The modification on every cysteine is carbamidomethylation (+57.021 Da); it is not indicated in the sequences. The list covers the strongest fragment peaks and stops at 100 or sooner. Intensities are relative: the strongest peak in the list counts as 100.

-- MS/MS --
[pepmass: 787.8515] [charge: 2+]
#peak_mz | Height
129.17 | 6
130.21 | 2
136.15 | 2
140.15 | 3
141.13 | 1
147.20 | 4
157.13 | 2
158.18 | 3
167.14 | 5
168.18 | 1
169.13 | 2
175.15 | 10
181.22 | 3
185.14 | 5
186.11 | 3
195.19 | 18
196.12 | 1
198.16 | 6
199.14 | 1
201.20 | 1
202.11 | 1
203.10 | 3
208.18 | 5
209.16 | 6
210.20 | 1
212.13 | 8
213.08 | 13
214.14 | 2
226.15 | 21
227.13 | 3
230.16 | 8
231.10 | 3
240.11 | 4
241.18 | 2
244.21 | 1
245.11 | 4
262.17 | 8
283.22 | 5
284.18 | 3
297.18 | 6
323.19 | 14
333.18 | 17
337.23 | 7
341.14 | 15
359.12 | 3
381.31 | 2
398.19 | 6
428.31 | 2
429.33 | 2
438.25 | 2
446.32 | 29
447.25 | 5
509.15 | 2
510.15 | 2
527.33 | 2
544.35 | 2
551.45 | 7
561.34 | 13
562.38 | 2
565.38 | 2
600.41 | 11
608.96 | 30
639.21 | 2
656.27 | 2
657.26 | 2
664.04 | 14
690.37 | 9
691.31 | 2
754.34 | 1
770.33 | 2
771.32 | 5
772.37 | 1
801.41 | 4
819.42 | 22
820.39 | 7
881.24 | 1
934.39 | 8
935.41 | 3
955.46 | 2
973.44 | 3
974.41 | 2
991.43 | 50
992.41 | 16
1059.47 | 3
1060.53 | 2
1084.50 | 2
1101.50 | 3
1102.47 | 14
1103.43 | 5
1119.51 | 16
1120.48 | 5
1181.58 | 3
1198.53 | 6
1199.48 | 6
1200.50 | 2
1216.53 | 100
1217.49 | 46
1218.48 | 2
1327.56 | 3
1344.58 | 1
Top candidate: ETQPQGDEEDIASR (99%)
PTMs: none
Elemental formula: C62H99N19O29
Calculated monoisotopic mass: 1573.6856 Da
Error: +1.8 ppm
Intensity explained: 68%
Backbone bonds with an ion: 12 of 13
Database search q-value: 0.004
Protein match: SPARC-related modular calcium-binding protein 2 (SMOC2, Q9H3U7)
Protein positions: 179-192
Species: Homo sapiens
Neutral mass: 1573.688 Da
Termini: one end was not made by the enzyme
Residues whose order the peaks leave open: E1-T2
Fragment annotation:
mz,ion
1216.53,y11
991.43,y9
1217.49,y11+i
608.96,y11^2
446.32,y4
819.42,y7
333.18,y3
992.41,y9+i
1119.51,y10
341.14,b3-18
1102.47,y10-17
664.04,y12-18^2
213.08,b2-18
561.34,y5
175.15,y1
690.37,y6
934.39,y8
262.17,y2
820.39,y7+i
1199.48,y11-17
1198.53,y11-18
1120.48,y10+i
447.25,y4+i
1103.43,y10-17+i
801.41,y7-18
245.11,y2-17
158.18,y1-17
935.41,y8+i
1327.56,y12-17
231.10,b2
203.10,a2
973.44,y9-18
359.12,b3
157.13,y1-18
562.38,y5+i
691.31,y6+i
1200.50,y11-17+i

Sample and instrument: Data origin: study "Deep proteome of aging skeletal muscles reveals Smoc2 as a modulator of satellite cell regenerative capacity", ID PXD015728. Source species: Homo sapiens. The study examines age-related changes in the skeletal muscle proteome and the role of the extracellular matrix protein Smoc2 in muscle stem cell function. Digestion: trypsin. What were the spectra measured on? Orbitrap Fusion Lumos. Fragment tolerance: 0.5 m/z.